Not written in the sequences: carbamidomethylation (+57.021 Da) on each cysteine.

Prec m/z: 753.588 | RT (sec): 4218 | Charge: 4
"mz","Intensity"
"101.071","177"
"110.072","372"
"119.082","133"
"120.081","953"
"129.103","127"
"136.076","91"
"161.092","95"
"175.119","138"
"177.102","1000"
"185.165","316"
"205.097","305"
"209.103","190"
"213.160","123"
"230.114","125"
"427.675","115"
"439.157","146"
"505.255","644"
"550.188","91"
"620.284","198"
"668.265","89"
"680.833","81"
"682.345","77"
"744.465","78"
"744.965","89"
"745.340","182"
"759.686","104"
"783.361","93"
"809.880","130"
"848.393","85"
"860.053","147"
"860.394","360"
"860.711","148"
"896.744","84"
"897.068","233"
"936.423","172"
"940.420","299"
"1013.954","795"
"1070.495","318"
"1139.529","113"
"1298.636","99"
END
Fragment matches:
y1+ +R: 175.119
y4+ +GCI: 505.255
y5+ +N(deam): 620.284
y7+ +EV: 848.393
y11++: 680.833
y13++ +EE: 809.880
y15++ +CT: 940.420
y16++ +F: 1013.954
y17++ +I: 1070.495
y18+++ +H: 759.686
y19+++ +A: 783.361
y21+++ +DD: 860.053
y23+++ +TQ: 936.423
b2+ +GF: 205.097
b8-H2O++: 427.675
a2+: 177.102
internal AH: 209.103
internal TQ: 230.114
internal DDAH: 439.157
imm Q: 101.071
imm H: 110.072
imm F: 120.081
y21+++ 13C: 860.394
Candidate peptides: {"GFTQDDAHIFCTEEQIRDEVN(deam)GCIR": "firm, 99%"}
Modifications: deamidation on N21
Elemental formula: C125H191N37O46S2
Theoretical neutral mass: 3010.3185 Da
Bond coverage: 13 of 24
Observed mass: 3010.323 Da

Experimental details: Protein cleavage by trypsin. Spectra were recorded on Q Exactive HF using HCD fragmentation.